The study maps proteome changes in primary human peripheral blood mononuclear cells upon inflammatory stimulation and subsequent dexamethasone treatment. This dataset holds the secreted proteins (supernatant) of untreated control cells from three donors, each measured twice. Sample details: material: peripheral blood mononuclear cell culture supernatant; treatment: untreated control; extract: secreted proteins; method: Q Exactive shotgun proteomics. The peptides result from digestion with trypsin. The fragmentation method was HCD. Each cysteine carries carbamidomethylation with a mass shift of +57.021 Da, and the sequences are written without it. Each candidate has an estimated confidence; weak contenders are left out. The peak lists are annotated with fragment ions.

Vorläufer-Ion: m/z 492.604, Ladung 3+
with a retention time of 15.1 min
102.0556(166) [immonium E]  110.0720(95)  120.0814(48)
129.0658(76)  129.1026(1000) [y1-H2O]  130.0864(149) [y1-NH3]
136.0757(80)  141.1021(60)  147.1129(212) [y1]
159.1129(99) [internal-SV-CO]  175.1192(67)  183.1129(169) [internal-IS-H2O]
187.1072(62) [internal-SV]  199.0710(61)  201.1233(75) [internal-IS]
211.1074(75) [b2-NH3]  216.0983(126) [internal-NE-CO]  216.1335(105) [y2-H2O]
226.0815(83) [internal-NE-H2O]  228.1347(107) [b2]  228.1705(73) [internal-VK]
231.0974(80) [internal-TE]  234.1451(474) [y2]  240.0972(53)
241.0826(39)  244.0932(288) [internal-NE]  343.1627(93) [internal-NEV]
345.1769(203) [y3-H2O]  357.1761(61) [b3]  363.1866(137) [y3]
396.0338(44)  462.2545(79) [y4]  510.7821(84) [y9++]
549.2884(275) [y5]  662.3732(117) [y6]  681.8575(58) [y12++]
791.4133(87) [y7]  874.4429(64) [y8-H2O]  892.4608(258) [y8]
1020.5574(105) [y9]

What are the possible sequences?
INEVKTEISVESK
Confidence: high